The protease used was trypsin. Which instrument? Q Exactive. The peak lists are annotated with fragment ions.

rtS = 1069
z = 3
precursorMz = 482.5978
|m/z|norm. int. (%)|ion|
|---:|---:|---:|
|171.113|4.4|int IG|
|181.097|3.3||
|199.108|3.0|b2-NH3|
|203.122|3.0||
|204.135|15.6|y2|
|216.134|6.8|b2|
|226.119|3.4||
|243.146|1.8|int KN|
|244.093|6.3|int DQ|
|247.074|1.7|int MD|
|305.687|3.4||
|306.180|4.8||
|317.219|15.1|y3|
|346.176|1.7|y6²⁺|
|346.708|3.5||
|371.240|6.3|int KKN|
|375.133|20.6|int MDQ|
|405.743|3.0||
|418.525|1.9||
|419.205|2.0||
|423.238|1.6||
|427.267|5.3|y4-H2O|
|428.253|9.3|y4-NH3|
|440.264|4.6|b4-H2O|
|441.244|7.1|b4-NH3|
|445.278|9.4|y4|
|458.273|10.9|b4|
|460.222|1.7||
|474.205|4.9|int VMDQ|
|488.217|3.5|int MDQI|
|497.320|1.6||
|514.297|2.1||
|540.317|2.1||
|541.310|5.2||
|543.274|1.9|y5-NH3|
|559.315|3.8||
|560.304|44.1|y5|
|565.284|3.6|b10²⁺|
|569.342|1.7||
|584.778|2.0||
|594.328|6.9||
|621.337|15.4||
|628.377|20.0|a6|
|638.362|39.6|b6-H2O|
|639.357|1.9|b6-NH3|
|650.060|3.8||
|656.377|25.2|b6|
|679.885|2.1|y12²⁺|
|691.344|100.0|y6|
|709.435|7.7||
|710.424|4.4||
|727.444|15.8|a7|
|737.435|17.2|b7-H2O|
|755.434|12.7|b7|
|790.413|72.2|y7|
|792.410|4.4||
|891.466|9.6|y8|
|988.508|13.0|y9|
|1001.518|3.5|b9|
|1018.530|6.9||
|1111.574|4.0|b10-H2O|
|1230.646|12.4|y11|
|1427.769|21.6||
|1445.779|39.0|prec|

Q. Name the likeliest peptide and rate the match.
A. SKKNPTVMDQIGK [0.99]

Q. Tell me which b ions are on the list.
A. b2, b4, b6, b7, b9 and b10.

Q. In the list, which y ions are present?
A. y2, y3, y4, y5, y6, y7, y8, y9, y11 and y12.

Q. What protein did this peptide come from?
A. Myelin basic protein (LOC113116491, A0A6P6R4S4, Carassius auratus), residues 16 to 28.